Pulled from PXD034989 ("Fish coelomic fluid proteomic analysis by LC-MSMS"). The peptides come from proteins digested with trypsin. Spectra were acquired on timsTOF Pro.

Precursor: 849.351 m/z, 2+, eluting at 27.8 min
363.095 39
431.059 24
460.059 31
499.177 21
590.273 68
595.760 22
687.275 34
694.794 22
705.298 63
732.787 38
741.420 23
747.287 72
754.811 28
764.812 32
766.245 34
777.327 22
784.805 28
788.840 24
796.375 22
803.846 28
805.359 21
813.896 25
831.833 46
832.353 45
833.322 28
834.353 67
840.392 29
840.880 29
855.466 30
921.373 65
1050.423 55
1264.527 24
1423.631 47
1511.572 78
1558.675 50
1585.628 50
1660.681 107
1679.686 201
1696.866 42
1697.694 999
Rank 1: SVSC(+57.02)DVEDTDPASC(+57.02)R (fairly confident)
Modified residues: carbamidomethylation on C4 and carbamidomethylation on C14
Elemental formula: C64H104N20O30S2
Bond coverage: 6 of 14
Neutral mass: 1696.687 Da
Residues the ladder does not order: S1-V2, S3-C4, D5-V6, D8-T9, P11-R15
Fragment matches: 1511.572: y13; 747.287: y13-H2O++; 590.273: y5; 921.373: y8; 705.298: y6; 1050.423: y9; 1264.527: y11